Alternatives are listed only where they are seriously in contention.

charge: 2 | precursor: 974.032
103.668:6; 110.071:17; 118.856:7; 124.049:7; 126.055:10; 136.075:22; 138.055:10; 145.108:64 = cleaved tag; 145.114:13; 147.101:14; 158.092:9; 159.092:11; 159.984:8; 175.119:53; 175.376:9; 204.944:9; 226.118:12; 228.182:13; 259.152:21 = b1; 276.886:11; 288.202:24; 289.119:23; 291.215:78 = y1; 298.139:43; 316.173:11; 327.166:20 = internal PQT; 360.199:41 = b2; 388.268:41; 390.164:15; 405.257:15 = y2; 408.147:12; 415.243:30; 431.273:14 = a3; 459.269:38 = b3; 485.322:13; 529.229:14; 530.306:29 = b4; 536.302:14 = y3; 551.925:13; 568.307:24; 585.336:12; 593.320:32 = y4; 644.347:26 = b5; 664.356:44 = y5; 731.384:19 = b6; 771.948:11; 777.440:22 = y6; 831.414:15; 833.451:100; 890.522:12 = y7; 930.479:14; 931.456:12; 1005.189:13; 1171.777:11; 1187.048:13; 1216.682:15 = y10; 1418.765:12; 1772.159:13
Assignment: (itraq4)-NTVANSPQTLLAGMNK(itraq4)
Probability: 99%
Alternative assignments: none close
Bonds covered: 13 of 15; Protein: ATP-binding cassette sub-family E member 1 (Abce1, P61222); Residues: 542-557; Order not fixed by the main ion series: P7-T9

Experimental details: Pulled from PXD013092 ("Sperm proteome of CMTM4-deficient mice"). Taxonomy: Mus musculus. Recorded for this sample: material: sperm; itraq mix: Cmtm4 knockout and wild type. Digestion protease: trypsin. Data acquired on Q Exactive.